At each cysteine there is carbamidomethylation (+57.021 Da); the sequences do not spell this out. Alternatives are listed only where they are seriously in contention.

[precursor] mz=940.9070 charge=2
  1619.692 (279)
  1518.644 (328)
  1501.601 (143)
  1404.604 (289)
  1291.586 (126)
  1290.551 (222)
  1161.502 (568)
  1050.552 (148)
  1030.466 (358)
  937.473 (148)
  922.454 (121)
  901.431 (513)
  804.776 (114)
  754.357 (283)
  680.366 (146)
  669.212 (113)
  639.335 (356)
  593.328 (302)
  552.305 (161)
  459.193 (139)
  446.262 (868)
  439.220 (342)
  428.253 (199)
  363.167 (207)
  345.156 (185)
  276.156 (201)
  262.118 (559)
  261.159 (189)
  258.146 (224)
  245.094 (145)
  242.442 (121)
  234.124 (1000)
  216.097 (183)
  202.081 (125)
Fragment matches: 216.097 TN internal, 234.124 a2, 245.094 b2-17, 258.146 y2-18, 262.118 b2, 276.156 y2, 345.156 b3-18, 363.167 b3, 439.220 y3, 552.305 y4, 639.335 y5, 754.357 y6, 901.431 y7, 1030.466 y8, 1161.502 y9, 1290.551 y10, 1404.604 y11, 1501.601 y12-17, 1518.644 y12, 1619.692 y13
Top hit: NFTNNEMEFDSLYEK
Certainty: firm, 99%
PTMs: none; Elemental formula: C82H117N19O30S; Theoretical neutral mass: 1879.7934 Da; Backbone bonds with an ion: 12 of 14; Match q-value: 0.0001; Measured neutral mass: 1879.799 Da; Residues the ladder does not order: N1-F2, E14-K15

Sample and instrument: Conditions of this sample: organism: Plasmodium falciparum; strain: NF54; extract: streptavidin pull-down of biotinylated proteins; method: nanoLC-MS/MS Orbitrap Exploris 480 DDA positive mode. The digesting enzyme was trypsin. Fragmentation type: HCD.